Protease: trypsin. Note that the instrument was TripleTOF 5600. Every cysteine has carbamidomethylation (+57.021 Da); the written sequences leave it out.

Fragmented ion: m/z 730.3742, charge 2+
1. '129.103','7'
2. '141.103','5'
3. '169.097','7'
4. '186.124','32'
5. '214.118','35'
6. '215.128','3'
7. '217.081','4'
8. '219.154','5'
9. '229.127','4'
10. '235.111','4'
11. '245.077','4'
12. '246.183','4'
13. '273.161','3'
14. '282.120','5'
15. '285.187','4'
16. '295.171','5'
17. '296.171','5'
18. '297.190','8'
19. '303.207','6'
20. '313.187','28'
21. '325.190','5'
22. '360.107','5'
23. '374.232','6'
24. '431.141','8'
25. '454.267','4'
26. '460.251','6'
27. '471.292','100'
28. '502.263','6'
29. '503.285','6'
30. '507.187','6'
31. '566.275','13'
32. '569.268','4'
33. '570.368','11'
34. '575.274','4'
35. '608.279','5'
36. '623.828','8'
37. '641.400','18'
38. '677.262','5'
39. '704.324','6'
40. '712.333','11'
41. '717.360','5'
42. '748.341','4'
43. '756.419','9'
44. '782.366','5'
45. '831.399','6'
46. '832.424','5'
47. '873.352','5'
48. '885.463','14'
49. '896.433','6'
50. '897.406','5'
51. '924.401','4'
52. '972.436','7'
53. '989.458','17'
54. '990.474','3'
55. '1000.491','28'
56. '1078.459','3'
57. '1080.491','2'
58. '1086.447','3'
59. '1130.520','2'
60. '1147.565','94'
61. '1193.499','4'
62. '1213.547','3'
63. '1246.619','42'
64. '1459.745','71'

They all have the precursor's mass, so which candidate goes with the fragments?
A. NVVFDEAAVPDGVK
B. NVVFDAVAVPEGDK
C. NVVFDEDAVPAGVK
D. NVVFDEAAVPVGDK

Chosen: C (NVVFDEDAVPAGVK). Ion types: b and y; matched: 13 for A, 9 for B, 17 for C and 11 for D.

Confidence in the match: 99%
Peak assignments:
mz,ion
129.103,y(1)-18
141.103,internal PA-28
169.097,internal PA
186.124,a(2)
214.118,b(2)
217.081,internal DE-28
245.077,internal DE
246.183,y(2)
285.187,a(3)
295.171,b(3)-18
303.207,y(3)
313.187,b(3)
431.141,internal DEDA
454.267,y(5)-17
460.251,b(4)
471.292,y(5)
570.368,y(6)
575.274,b(5)
623.828,y(12)^2
641.400,y(7)
704.324,b(6)
756.419,y(8)
873.352,b(8)-17
885.463,y(9)
972.436,b(9)-17
989.458,b(9)
1000.491,y(10)
1130.520,y(11)-17
1147.565,y(11)
1246.619,y(12)
1459.745,precursor